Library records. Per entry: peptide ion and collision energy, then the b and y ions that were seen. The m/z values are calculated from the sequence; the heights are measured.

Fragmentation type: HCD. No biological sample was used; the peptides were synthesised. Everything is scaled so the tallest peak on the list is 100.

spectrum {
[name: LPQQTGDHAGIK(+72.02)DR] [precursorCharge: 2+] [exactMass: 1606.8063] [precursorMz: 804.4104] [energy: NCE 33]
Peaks
175.119|35 "y1+"; 211.144|11 "b2+"; 290.146|3 "y2+"; 339.203|5 "b3+"; 434.735|3 "y7++";
467.261|7 "b4+"; 490.262|12 "y3+"; 568.309|4 "b5+"; 571.283|4 "y10++"; 603.346|4 "y4+";
635.313|9 "y11++"; 660.367|32 "y5+"; 699.342|11 "y12++"; 731.405|28 "y6+"; 740.357|4 "b7+";
747.868|100 "y13++"; 868.464|55 "y7+"; 877.416|4 "b8+"; 948.453|6 "b9+"; 983.490|12 "y8+";
1005.475|5 "b10+"; 1040.512|41 "y9+"; 1118.559|4 "b11+"; 1141.560|49 "y10+"; 1269.618|31 "y11+";
1397.677|19 "y12+"; 1433.702|4 "b13+"; 1494.729|3 "y13+"
}

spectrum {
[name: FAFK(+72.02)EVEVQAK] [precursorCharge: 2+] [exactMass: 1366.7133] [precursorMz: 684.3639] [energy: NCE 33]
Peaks
147.113|100 "y1+"; 218.150|12 "y2+"; 219.113|34 "b2+"; 346.208|18 "y3+"; 366.181|7 "b3+";
445.277|22 "y4+"; 501.777|11 "y8++"; 566.297|7 "b4+"; 574.320|27 "y5+"; 575.311|14 "y9++";
673.388|35 "y6+"; 802.430|72 "y7+"; 1002.547|43 "y8+"; 1149.615|23 "y9+"; 1220.652|6 "y10+"
}

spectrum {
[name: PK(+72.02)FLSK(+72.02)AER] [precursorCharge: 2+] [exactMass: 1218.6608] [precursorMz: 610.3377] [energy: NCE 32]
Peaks
175.119|27 "y1+"; 288.161|3 "y4++"; 298.176|60 "b2+"; 304.162|4 "y2+"; 375.199|9 "y3+";
445.245|17 "b3+"; 461.753|1 "y7++"; 558.329|7 "b4+"; 561.811|4 "y8++"; 575.315|10 "y4+";
645.361|1 "b5+"; 662.347|30 "y5+"; 775.431|31 "y6+"; 845.477|1 "b6+"; 916.514|1 "b7+";
922.499|100 "y7+"; 1122.615|22 "y8+"
}

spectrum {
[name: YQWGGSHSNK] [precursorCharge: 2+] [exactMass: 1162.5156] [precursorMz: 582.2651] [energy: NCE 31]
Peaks
147.113|16 "y1+"; 261.156|8 "y2+"; 292.129|63 "b2+"; 315.154|3 "y6++"; 343.664|4 "y7++";
348.188|17 "y3+"; 452.191|2 "b8++"; 478.208|4 "b3+"; 485.247|22 "y4+"; 500.733|7 "y9++";
535.230|5 "b4+"; 572.279|4 "y5+"; 592.251|1 "b5+"; 629.300|24 "y6+"; 679.283|1 "b6+";
686.322|53 "y7+"; 872.401|100 "y8+"; 1017.417|7 "b9+"
}

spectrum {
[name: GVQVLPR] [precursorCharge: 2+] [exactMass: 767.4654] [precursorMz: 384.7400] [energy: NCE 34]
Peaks
157.097|38 "b2+"; 175.119|72 "y1+"; 272.172|100 "y2+"; 285.156|18 "b3+"; 385.256|79 "y3+";
484.324|89 "y4+"; 594.361|17 "b6+"; 612.383|87 "y5+"
}

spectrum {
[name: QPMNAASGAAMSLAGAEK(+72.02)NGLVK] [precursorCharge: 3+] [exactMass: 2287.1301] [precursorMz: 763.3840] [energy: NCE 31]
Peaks
147.113|34 "y1+"; 226.119|2 "b2+"; 246.181|16 "y2+"; 359.265|2 "y3+"; 416.287|16 "y4+";
465.766|9 "y8++"; 494.277|5 "y9++"; 529.796|14 "y10++"; 530.330|35 "y5+"; 542.239|25 "b5+";
613.276|9 "b6+"; 695.374|1 "y13++"; 700.308|16 "b7+"; 730.446|42 "y6+"; 757.330|13 "b8+";
766.411|2 "y15++"; 828.367|47 "b9+"; 859.488|21 "y7+"; 899.404|55 "b10+"; 930.525|26 "y8+";
987.547|100 "y9+"; 1030.444|5 "b11+"; 1058.584|67 "y10+"; 1117.476|4 "b12+"; 1171.668|7 "y11+";
1230.561|1 "b13+"; 1258.700|8 "y12+"; 1558.699|1 "b17+"
}

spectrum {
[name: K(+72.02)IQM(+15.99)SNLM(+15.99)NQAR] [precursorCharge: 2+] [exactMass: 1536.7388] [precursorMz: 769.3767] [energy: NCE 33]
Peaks
175.119|71 "y1+"; 246.156|44 "y2+"; 314.207|100 "b2+"; 374.215|18 "y3+"; 442.266|68 "b3+";
488.258|82 "y4+"; 589.301|9 "b4+"; 635.293|61 "y5+"; 682.321|37 "b11++"; 748.377|40 "y6+";
862.420|48 "y7+"; 949.452|93 "y8+"; 1224.546|82 "y10+"; 1337.630|9 "y11+"
}